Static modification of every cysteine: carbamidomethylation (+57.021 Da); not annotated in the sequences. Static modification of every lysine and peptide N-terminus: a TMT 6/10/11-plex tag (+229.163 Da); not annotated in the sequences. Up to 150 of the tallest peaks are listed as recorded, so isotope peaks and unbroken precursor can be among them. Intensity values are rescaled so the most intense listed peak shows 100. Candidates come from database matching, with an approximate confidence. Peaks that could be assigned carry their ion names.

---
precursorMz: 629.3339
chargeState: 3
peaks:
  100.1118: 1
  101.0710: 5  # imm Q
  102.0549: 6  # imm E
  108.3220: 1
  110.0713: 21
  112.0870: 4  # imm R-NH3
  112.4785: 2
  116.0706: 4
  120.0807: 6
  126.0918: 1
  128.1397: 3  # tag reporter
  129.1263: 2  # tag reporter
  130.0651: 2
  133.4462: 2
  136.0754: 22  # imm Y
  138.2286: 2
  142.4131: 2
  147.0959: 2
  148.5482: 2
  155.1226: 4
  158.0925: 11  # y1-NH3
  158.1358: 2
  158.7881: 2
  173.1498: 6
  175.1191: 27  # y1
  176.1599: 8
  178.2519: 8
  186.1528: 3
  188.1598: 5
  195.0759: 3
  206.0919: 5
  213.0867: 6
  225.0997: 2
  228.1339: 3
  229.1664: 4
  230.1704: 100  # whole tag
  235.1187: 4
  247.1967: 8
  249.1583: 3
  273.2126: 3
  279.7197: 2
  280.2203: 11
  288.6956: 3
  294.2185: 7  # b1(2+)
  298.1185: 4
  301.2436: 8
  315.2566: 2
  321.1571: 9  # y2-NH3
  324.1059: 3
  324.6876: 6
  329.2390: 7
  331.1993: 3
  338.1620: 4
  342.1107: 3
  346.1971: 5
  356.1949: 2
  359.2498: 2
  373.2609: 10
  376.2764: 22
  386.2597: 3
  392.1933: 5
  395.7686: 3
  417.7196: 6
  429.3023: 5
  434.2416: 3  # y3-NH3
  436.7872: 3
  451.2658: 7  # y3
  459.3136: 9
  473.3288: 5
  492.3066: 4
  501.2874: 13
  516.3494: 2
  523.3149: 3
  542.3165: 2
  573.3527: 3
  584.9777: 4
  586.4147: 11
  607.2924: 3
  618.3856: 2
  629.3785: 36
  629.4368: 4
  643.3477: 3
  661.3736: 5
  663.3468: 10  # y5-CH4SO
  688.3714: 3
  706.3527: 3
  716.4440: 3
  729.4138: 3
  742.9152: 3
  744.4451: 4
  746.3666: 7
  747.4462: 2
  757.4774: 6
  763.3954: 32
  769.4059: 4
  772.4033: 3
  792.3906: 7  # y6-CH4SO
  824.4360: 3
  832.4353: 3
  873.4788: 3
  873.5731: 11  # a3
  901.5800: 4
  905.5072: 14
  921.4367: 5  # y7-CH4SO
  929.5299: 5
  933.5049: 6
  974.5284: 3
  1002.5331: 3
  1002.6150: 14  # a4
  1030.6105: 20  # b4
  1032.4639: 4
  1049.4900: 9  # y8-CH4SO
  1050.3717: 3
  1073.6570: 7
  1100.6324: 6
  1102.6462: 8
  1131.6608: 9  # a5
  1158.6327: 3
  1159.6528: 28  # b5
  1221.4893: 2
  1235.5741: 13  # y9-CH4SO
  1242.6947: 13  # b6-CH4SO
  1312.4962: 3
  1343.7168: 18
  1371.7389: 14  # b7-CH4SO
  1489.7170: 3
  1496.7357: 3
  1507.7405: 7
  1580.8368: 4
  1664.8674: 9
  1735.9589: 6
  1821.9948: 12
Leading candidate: KWQEEM(ox)ELYR [0.98]
Elemental formula: C79[13C]8H134N18[15N]2O24S
From protein: Apolipoprotein A-I (APOA1, P02647)
Organism: Homo sapiens
Observed mass: 1884.980 Da
Order not shown by the fragments: W2-E4, M6-E7, L8-Y9

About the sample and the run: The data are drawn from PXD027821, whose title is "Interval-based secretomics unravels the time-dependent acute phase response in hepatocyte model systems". organism=Homo sapiens. Digestion of the proteins employed trypsin. The mass spectrometer was Q Exactive.